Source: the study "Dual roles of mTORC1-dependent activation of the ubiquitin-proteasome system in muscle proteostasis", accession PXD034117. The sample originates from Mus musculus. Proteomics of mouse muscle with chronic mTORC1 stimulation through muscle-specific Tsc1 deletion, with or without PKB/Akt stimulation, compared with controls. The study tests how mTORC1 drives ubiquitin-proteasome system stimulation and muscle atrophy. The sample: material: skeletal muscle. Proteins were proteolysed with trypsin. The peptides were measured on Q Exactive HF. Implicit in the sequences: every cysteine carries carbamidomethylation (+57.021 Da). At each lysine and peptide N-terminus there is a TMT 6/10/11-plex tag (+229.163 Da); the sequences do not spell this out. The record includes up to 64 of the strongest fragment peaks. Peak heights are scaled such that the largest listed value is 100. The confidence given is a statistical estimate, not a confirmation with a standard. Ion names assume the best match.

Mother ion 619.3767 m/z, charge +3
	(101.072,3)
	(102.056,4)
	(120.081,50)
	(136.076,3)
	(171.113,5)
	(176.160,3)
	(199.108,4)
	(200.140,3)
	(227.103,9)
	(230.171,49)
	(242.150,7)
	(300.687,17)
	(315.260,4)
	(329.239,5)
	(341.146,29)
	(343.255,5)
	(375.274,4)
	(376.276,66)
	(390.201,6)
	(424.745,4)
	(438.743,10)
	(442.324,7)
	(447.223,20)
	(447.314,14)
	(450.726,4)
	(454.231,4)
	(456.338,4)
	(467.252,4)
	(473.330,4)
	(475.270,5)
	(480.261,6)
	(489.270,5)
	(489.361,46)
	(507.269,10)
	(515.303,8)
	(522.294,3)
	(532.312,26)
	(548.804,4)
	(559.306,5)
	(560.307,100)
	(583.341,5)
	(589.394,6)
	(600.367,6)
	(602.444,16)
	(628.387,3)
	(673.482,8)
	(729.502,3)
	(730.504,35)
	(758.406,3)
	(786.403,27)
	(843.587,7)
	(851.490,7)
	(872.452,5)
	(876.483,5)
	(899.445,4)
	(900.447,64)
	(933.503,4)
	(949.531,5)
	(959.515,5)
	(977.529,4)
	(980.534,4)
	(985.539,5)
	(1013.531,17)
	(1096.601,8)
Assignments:
102.056 → immonium E
171.113 → GI internal
199.108 → PE-CO internal
227.103 → PE internal
230.171 → tag ion
242.150 → IGA internal
341.146 → PEN internal
376.276 → y1
390.201 → b1
447.223 → b2
454.231 → IPEN internal
489.361 → y2
532.312 → a3
560.307 → b3
602.444 → y3
673.482 → y4
730.504 → y5
758.406 → a5
786.403 → b5
843.587 → y6
872.452 → a6
900.447 → b6
985.539 → a7
1013.531 → b7
Best candidate: CGIPENLIGALLK 0.99
Mods: only the fixed ones; Elemental formula: C78[13C]8H148N18[15N]2O22S; Theoretical neutral mass: 1855.1007 Da; Intensity explained: 68%; Cleavages seen: 11 of 12; Source protein: Succinyl-CoA:3-ketoacid coenzyme A transferase 1, mitochondrial (Oxct1, Q9D0K2); Position in protein: 67-79; Protein's organism: Mus musculus; Precursor neutral mass: 1855.108 Da; Specificity: one end was not made by the enzyme